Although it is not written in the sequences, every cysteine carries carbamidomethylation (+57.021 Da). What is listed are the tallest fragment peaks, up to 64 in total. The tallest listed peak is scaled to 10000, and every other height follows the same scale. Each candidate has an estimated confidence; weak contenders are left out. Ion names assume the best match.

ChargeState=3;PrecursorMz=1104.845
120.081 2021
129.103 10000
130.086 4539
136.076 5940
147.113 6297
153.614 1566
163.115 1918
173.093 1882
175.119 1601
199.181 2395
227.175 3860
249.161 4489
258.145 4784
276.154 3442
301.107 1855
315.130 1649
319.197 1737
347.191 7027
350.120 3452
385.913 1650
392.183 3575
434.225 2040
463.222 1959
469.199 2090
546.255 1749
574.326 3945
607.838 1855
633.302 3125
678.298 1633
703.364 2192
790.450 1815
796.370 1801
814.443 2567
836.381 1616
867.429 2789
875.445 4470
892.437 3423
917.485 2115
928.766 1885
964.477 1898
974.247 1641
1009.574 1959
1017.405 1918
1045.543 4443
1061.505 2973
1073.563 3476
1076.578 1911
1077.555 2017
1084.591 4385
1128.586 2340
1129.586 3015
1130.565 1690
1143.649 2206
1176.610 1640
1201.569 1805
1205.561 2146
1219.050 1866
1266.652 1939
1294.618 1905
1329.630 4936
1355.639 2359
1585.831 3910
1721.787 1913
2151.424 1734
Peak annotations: imm. F at 120.081, y1-H2O at 129.103, y1-NH3 at 130.086, imm. Y at 136.076, y1 at 147.113, a2 at 249.161, y2-H2O at 258.145, y2 at 276.154, internal-AEN at 315.130, y3 at 347.191, b3 at 392.183, b4 at 463.222, y5 at 574.326, y6 at 703.364, b14++ at 796.370, y8 at 875.445, y10 at 1045.543, y11-CH4SO at 1128.586, y11-CH4SO M+1 at 1129.586, y12 at 1329.630, y15 at 1721.787
Likeliest peptide: IYDAMLHDGLIDSFN[Deamidated]NYHM[Oxidation]GITAENIAEK, very low, 35%; else IYDAMLHDGLIDSFNN[Deamidated]YHM[Oxidation]GITAENIAEK, very low, 25%; else IYDAMLHDGLIDSFNNYHM[Oxidation]GITAENIAEK picked at isotope +1, very low, 20%; else IYDAM[Oxidation]LHDGLIDSFNNYHMGITAENIAEK picked at isotope +1, very low, 10%
Measured neutral mass: 3311.513 Da

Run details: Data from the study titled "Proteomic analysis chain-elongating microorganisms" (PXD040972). Proteins were proteolysed with trypsin. Note that the data were acquired on Q Exactive with HCD fragmentation.